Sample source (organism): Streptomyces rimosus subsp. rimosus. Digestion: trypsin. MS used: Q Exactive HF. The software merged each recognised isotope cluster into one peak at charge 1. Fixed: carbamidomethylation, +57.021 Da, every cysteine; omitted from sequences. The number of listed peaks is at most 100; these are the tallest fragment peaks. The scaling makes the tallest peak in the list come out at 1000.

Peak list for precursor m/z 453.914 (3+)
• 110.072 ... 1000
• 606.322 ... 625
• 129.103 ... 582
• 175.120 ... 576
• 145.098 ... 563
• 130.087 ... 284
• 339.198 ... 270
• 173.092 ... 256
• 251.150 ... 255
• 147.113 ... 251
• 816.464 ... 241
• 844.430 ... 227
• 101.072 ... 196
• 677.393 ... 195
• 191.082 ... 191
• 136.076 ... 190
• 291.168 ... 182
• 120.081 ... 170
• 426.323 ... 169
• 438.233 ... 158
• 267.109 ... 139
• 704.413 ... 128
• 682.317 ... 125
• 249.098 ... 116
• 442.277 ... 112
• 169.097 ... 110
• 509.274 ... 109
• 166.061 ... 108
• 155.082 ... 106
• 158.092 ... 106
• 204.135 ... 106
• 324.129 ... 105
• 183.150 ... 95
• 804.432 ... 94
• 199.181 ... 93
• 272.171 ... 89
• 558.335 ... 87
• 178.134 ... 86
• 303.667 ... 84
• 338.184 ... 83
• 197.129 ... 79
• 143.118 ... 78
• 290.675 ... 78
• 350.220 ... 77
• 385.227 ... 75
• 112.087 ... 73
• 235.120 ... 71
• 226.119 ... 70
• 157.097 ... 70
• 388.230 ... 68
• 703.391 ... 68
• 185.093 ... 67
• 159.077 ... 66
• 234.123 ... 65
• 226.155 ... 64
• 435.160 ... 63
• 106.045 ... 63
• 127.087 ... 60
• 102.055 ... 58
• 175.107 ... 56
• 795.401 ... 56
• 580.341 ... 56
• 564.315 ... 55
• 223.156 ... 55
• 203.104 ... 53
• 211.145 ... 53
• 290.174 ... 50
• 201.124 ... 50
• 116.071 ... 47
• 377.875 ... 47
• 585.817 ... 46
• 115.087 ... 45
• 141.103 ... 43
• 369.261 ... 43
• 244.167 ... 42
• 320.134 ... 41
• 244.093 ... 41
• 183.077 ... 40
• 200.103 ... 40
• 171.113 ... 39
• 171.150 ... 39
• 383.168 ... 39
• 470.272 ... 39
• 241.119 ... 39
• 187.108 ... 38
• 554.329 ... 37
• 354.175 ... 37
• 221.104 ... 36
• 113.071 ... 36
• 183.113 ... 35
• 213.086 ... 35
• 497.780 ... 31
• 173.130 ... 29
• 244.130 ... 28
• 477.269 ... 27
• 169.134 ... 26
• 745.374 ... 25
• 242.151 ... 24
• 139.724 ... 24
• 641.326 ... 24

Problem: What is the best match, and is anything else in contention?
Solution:
1) TAQDKPLPAFSGK	0.99

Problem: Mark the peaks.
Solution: 606.32 [y6], 129.10 [y1-18], 145.10 [a2], 130.09 [y1-17], 173.09 [b2], 147.11 [y1], 816.46 [y8], 101.07 [imm(Q)], 291.17 [y3], 120.08 [imm(F)], 438.23 [y4], 509.27 [y5], 155.08 [b2-18], 204.14 [y2], 303.67 [y6^2], 585.82 [y11-17^2], 187.11 [y2-17], 641.33 [b6]

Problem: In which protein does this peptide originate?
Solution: 3-oxoacyl-[acyl-carrier-protein] reductase FabG (fabG14, A0ABY3ZB96), residues 2 to 14.

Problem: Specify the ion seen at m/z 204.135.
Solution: m/z 204.135 is labelled y2, which refers to the last 2 residues (GK), charge 1+.

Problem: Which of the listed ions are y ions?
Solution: y1, y2, y3, y4, y5, y6 and y8.

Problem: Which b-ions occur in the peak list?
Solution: b2 and b6.